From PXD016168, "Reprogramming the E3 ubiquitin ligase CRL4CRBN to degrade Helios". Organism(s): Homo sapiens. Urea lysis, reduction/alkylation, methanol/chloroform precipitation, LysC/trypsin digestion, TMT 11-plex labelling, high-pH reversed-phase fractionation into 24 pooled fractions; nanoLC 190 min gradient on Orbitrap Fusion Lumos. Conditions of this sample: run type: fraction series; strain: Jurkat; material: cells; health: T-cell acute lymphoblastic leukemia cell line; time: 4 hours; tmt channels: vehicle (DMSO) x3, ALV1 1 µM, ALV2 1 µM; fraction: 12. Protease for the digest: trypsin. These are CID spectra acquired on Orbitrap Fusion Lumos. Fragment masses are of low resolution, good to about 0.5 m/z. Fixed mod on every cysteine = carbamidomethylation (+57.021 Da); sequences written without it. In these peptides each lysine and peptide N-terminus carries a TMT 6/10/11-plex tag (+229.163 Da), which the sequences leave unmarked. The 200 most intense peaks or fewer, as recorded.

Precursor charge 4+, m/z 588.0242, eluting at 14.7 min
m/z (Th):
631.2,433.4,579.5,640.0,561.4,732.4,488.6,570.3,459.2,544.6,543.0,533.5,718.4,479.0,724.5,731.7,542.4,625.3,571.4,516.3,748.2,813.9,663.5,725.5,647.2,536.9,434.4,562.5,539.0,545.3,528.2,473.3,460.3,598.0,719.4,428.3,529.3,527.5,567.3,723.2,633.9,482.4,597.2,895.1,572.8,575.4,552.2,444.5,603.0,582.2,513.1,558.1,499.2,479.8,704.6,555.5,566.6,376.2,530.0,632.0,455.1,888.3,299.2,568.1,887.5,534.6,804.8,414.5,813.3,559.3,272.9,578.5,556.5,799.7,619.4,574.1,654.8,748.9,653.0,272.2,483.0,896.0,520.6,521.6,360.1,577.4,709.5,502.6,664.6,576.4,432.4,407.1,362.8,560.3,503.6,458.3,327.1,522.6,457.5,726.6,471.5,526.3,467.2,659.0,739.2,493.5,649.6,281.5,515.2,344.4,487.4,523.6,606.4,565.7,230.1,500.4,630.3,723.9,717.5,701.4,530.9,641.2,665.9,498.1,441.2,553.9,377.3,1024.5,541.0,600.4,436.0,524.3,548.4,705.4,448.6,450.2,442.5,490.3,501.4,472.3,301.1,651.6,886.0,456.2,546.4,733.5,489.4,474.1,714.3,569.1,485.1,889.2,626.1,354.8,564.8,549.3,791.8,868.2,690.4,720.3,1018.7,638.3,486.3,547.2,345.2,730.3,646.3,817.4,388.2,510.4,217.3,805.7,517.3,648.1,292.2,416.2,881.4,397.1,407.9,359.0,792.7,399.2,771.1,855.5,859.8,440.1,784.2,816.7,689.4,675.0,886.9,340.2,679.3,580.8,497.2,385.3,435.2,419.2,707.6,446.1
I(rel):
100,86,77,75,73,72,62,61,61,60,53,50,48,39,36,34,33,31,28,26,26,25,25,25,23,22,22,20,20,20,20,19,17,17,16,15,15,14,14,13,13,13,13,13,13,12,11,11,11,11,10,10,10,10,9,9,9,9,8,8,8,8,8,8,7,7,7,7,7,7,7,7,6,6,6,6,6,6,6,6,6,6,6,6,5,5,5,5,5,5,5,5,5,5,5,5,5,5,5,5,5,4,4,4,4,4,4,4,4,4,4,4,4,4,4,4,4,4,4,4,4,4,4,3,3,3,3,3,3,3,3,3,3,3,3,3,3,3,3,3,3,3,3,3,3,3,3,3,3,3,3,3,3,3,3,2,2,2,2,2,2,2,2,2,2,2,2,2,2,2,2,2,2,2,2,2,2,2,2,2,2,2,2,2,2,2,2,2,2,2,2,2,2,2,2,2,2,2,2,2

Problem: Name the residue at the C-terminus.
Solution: Lysine, i.e. K.

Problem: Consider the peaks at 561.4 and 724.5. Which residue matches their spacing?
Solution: Gap: 163.1 | Match: tyrosine (Y) | Residue mass: 163.1

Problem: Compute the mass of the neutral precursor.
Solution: M = (m/z − 1.00728) × 4 = 2348.068 Da.

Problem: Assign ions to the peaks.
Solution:
344.4 → b1
376.2 → y1
428.3 → b6++
433.4 → y2
434.4 → y2 isotope
444.5 → y5++
459.2 → b2
460.3 → b2 isotope
488.6 → b11+++
499.2 → y10+++
544.6 → y11+++
561.4 → y3
562.5 → y3 isotope
598.0 → b9++
631.2 → y14+++
640.0 → b14+++
647.2 → y8++
663.5 → b10++
704.6 → y9++
718.4 → b5
719.4 → b5 isotope
724.5 → y4
731.7 → b11++
748.2 → y10++
855.5 → b6
887.5 → y5
895.1 → b13++

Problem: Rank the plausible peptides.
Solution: NDSGDHSDHMHYYQGK [0.99]